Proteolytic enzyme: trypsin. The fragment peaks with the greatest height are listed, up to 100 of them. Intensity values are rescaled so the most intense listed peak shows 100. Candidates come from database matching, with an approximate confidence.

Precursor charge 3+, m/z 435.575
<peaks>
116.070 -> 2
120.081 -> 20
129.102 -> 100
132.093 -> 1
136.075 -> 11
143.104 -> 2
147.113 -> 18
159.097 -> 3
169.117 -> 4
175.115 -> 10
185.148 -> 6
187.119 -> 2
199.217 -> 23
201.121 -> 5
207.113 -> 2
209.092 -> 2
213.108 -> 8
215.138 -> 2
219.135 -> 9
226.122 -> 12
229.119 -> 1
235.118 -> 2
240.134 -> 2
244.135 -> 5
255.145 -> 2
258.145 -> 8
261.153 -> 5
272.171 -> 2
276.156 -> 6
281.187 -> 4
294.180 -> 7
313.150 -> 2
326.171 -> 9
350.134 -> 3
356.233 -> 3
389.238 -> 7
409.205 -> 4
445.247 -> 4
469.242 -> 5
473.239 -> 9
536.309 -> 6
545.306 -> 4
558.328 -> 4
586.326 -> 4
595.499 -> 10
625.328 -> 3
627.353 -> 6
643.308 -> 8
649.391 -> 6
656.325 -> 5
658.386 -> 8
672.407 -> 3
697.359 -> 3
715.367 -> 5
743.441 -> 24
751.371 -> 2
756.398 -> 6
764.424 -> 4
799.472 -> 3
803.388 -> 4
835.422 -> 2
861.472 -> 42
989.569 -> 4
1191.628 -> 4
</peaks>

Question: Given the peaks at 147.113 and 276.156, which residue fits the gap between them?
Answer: They sit 129.043 apart, and that matches glutamate (E) (residue mass 129.043).

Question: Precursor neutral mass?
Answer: It is 1303.703 Da, since (m/z − 1.00728) × 3 gives that value.

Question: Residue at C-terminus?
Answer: K = lysine.

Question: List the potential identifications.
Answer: LSDKPDIFLEK 99%

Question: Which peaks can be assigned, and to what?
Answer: [(129.102, "y1-H2O"), (861.472, "y7"), (120.081, "F immonium"), (147.113, "y1"), (326.171, "internal PDI"), (473.239, "internal PDIF"), (258.145, "y2-H2O"), (389.238, "y3"), (536.309, "y4"), (276.156, "y2"), (649.391, "y5"), (201.121, "b2"), (715.367, "internal PDIFLE"), (656.325, "b6"), (1191.628, "y10"), (989.569, "y8"), (586.326, "internal PDIFL"), (764.424, "y6")]

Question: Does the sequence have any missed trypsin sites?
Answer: No missed sites.

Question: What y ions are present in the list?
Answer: y1, y2, y3, y4, y5, y6, y7, y8 and y10.